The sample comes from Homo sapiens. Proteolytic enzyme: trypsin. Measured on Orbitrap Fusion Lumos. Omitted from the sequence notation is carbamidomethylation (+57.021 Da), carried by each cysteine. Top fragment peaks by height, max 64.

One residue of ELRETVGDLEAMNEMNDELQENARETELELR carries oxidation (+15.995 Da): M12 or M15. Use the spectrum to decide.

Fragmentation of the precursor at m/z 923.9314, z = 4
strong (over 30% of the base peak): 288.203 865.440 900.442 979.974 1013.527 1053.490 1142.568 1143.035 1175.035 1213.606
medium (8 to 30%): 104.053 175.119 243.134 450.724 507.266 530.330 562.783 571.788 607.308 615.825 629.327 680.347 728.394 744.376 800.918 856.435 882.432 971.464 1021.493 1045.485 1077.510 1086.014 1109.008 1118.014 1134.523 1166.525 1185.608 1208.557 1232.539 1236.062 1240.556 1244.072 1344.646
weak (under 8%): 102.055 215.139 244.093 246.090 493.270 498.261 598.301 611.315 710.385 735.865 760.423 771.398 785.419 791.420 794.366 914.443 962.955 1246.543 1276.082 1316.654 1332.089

M15, not M12, is consistent with y17++ at 1053.490, y18++ at 1118.014 and y19++ at 1175.035. The position is M15, as in ELRETVGDLEAMNEM[Oxidation]NDELQENARETELELR.

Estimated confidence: 0.99
Ion assignments: 900.442 -> b8 | 979.974 -> y16++ | 865.440 -> y14++ | 1142.568 -> b10 | 1143.035 -> y19-CH4SO++ | 288.203 -> y2 | 1213.606 -> b11 | 1175.035 -> y19++ | 1013.527 -> b9 | 1053.490 -> y17++ | 800.918 -> y13++ | 1021.493 -> y17-CH4SO++ | 744.376 -> y12++ | 1086.014 -> y18-CH4SO++ | 1118.014 -> y18++ | 571.788 -> b10++ | 507.266 -> b9++ | 882.432 -> b8-H2O | 1208.557 -> y20-CH4SO++ | 728.394 -> b6 | 971.464 -> y16-NH3++ | 615.825 -> y10++ | 450.724 -> b8++ | 1166.525 -> y19-NH3++ | 243.134 -> b2 | 856.435 -> y14-H2O++ | 680.347 -> y11++ | 175.119 -> y1 | 607.308 -> b11++ | 530.330 -> y4 | 1185.608 -> a11 | 1344.646 -> b12 | 104.053 -> imm. M | 1240.556 -> y20++ | 1109.008 -> y18-H2O++ | 629.327 -> b5 | 1244.072 -> y21-CH4SO++ | 562.783 -> b10-H2O++ | 785.419 -> b7 | 794.366 -> b14++ | 611.315 -> b5-H2O | 498.261 -> b9-H2O++ | 102.055 -> a1 | 1276.082 -> y21++ | 246.090 -> int(MN) | 1316.654 -> a12 | 598.301 -> b11-H2O++ | 215.139 -> a2 | 710.385 -> b6-H2O | 244.093 -> int(NE) | 735.865 -> y12-NH3++ | 760.423 -> y6 | 914.443 -> y15-NH3++ | 1332.089 -> y22-NH3++